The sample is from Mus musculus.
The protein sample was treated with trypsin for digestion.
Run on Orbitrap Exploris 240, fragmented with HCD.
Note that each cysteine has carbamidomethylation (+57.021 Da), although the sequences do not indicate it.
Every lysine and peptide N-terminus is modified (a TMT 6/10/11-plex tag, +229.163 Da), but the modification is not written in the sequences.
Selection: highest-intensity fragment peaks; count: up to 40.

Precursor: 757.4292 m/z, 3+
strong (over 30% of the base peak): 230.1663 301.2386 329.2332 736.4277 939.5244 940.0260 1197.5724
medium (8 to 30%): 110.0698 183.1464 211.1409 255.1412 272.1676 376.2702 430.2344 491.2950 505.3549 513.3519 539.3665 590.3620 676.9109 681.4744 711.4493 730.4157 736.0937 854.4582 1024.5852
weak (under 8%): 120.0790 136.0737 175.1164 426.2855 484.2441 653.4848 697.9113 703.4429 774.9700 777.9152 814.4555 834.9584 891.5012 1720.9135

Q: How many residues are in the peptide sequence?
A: 16 residues long.

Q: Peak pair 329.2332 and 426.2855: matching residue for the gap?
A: Gap: 97.0523 | Match: proline (P) | Residue mass: 97.0528

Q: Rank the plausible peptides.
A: VPILKPMDLM[Oxidation]VEASPR
Reliability: fairly high, 95%
Other possibilities: none found

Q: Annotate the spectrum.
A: 175.1164 (y1), 230.1663 (tag ion), 255.1412 (y2-NH3), 272.1676 (y2), 301.2386 (a1), 329.2332 (b1), 426.2855 (b2), 430.2344 (y4), 505.3549 (b5^2), 539.3665 (b3), 676.9109 (b8^2), 681.4744 (int PILK), 736.0937 (precursor-CH4SO^3), 736.4277 (precursor-CH4SO^3 isotope), 854.4582 (y8-CH4SO), 1197.5724 (y11-CH4SO)

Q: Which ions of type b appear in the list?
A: b1, b2, b3, b5 and b8.

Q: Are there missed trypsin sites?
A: No site was missed.